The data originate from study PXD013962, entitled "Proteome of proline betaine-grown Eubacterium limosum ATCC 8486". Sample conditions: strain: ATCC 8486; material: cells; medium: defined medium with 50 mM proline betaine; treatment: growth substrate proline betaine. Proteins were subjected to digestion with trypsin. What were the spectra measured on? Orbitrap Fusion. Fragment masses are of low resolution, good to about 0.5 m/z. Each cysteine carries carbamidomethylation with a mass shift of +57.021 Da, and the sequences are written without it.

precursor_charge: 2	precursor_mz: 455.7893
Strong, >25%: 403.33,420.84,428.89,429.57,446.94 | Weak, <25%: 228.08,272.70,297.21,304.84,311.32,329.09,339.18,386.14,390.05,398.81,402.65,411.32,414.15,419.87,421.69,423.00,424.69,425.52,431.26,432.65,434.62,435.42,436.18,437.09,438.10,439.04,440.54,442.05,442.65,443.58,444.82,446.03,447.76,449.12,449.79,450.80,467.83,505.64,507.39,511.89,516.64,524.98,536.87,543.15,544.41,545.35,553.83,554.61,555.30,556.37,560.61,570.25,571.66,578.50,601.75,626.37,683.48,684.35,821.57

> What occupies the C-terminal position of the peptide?
K (lysine).

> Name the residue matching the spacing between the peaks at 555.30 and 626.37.
With a residue mass of 71.04, alanine (A) matches the gap of 71.07.

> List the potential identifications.
LNGAIPVVK (secure, 98%)

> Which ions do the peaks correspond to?
339.18	b4-NH3
442.05	y4
446.94	prec-H2O^2+
555.30	y5
556.37	y5 M+1
626.37	y6
683.48	y7
684.35	y7 M+1

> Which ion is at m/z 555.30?
The identity of the m/z 555.30 peak is y5: the last 5 residues (IPVVK), charge 1+.

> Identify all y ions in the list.
y4, y5, y6 and y7.

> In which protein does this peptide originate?
Methylcorrinoid:tetrahydrofolate methyltransferase (mtqA, P0DX08), residues 8 to 16.

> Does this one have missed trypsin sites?
No missed cleavages.